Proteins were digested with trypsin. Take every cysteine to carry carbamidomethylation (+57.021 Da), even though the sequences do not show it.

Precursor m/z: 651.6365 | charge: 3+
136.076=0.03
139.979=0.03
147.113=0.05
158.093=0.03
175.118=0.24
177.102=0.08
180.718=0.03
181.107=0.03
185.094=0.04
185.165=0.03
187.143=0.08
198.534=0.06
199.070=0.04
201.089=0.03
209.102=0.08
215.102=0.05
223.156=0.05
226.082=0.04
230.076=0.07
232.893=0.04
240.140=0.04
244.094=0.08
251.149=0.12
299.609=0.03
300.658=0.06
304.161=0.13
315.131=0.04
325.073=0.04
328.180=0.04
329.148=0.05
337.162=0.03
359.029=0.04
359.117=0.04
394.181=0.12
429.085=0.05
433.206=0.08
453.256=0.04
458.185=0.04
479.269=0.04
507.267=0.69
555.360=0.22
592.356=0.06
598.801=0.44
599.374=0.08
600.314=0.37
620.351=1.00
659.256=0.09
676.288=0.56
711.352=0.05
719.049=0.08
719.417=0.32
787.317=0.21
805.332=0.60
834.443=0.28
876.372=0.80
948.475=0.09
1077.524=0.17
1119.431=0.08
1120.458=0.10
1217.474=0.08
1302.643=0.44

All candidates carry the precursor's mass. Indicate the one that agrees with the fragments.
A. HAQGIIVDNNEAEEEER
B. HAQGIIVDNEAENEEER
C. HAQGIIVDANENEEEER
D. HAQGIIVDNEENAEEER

Candidate B, HAQGIIVDNEAENEEER. Ion matches (b and y): 11 for A, 15 for B, 11 for C and 13 for D.

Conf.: 0.99
Identified fragments:
y1-NH3 158.093
y1 175.118
a2 181.107
b2 209.102
internal-VD 215.102
internal-NE-H2O 226.082
internal-DN 230.076
internal-NE 244.094
y2 304.161
internal-NEA 315.131
b3 337.162
internal-DNE 359.117
b4 394.181
y3 433.206
internal-VDNE 458.185
a5 479.269
b5 507.267
a6 592.356
b6 620.351
y5-NH3 659.256
y5 676.288
b7 719.417
y6-H2O 787.317
y6 805.332
b8 834.443
y7 876.372
b9 948.475
b10 1077.524